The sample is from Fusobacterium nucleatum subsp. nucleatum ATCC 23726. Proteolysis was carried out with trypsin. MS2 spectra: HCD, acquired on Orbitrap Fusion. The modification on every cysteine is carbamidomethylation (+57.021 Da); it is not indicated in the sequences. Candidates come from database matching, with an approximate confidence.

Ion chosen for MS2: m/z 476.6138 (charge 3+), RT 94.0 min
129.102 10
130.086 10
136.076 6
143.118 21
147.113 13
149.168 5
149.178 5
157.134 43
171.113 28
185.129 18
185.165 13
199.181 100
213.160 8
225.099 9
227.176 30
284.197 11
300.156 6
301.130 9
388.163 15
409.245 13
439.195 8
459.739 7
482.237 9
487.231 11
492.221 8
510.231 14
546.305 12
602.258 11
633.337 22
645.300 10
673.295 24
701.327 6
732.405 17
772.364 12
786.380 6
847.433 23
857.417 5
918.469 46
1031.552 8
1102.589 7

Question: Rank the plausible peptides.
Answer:
#1 LIVAIADVSHYVK, probability 99%

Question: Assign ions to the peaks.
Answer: y1-H2O+ = 129.102 | y1-NH3+ = 130.086 | imm. Y = 136.076 | internal-VA-CO = 143.118 | y1+ = 147.113 | internal-AI-CO = 157.134 | internal-VA = 171.113 | internal-AI = 185.129 | internal-IV-CO = 185.165 | a2+ = 199.181 | internal-IV = 213.160 | internal-SH = 225.099 | b2+ = 227.176 | internal-IVA = 284.197 | internal-IAD = 300.156 | internal-HY = 301.130 | internal-SHY = 388.163 | y3+ = 409.245 | internal-DVSH = 439.195 | y8++ = 459.739 | internal-VSHY = 487.231 | y4+ = 546.305 | y5+ = 633.337 | y6+ = 732.405 | y7+ = 847.433 | y8+ = 918.469 | y9+ = 1031.552 | y10+ = 1102.589

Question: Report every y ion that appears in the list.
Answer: y1, y3, y4, y5, y6, y7, y8, y9 and y10.

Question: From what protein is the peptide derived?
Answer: Ribonuclease R (rnr, D5RAL6), residues 279 to 291.